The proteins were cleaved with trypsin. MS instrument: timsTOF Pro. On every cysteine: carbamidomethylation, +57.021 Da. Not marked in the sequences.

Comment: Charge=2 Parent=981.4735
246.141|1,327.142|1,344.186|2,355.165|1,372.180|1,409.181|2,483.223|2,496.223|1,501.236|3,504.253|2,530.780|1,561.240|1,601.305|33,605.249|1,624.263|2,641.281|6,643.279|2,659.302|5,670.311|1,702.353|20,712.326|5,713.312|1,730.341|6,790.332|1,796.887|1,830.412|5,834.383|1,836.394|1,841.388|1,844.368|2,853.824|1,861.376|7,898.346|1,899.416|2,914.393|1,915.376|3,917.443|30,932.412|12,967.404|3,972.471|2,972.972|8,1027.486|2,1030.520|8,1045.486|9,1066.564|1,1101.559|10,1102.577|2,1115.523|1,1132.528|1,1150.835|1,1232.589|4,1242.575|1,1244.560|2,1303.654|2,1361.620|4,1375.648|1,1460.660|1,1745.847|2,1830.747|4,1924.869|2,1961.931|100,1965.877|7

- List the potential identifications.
  1. TNGVESAAMAISQTPGSNAR (confidence 99%)

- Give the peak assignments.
  504.253 y5, 601.305 y6, 702.353 y7, 830.412 y8, 917.443 y9, 1030.520 y10, 1101.559 y11, 1232.589 y12, 1303.654 y13, 501.236 b5, 659.302 b7, 730.341 b8, 861.376 b9, 932.412 b10, 1045.486 b11, 1132.528 b12, 1361.620 b14, 899.416 y9-H2O, 836.394 y17-H2O 2+, 355.165 b4-NH3, 483.223 b5-H2O, 641.281 b7-H2O, 712.326 b8-H2O, 713.312 b8-NH3, 914.393 b10-H2O, 915.376 b10-NH3, 1027.486 b11-H2O, 1115.523 b12-NH3, 1242.575 b13-H2O, 972.471 parent-H2O 2+, 972.972 parent-NH3 2+, 1961.931 parent

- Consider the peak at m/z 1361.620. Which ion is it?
  m/z 1361.620 is assigned as b14, that is, the first 14 residues (TNGVESAAMAISQT), charge 1+.